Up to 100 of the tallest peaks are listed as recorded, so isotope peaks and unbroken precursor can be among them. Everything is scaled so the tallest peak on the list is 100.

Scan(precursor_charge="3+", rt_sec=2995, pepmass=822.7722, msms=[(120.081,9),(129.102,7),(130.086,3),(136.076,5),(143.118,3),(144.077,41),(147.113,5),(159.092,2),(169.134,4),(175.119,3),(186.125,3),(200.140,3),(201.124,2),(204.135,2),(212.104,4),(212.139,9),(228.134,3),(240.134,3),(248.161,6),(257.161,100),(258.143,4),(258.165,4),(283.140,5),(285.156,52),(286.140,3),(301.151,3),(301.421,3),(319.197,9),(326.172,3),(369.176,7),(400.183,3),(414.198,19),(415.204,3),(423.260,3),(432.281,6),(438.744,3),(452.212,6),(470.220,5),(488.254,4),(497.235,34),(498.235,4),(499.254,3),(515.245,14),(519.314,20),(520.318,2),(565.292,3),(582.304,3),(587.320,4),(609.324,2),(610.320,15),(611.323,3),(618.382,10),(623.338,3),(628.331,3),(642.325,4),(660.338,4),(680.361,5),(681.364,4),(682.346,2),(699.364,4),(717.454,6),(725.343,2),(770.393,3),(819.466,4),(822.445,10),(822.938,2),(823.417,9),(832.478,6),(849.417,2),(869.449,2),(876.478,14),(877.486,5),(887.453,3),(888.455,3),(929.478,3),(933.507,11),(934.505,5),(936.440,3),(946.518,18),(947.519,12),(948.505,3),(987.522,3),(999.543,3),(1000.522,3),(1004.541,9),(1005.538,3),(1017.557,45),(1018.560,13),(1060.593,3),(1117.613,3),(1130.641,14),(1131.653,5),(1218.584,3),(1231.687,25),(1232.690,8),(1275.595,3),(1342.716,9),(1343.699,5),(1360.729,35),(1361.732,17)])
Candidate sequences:
1. AGTAPYVQVFDSLLAGPVAE(+57.02)YLK (prob. 40%)
2. none of these (prob. 60%)
Identified fragments: 147.113: y1; 423.260: y3; 609.324: y4; 680.361: y5; 876.478: y7; 438.744: y7++; 933.507: y8; 1004.541: y9; 1117.613: y10; 301.151: b4; 660.338: b7; 887.453: b9; 129.102: y1-H2O; 130.086: y1-NH3; 987.522: y9-NH3; 212.104: b3-H2O; 283.140: b4-H2O; 642.325: b7-H2O; 770.393: b8-H2O; 869.449: b9-H2O; 1218.584: b12-H2O; 120.081: immonium F; 136.076: immonium Y; 681.364: y5 M+1; 877.486: y7 M+1; 888.455: b9 M+1; 934.505: y8 M+1; 1005.538: y9 M+1

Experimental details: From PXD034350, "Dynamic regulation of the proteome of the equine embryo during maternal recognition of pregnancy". The analysed material came from Equus caballus. Sample details: material: embryo (conceptus). Protease for the digest: trypsin. How were the spectra acquired? On Q Exactive HF, using HCD.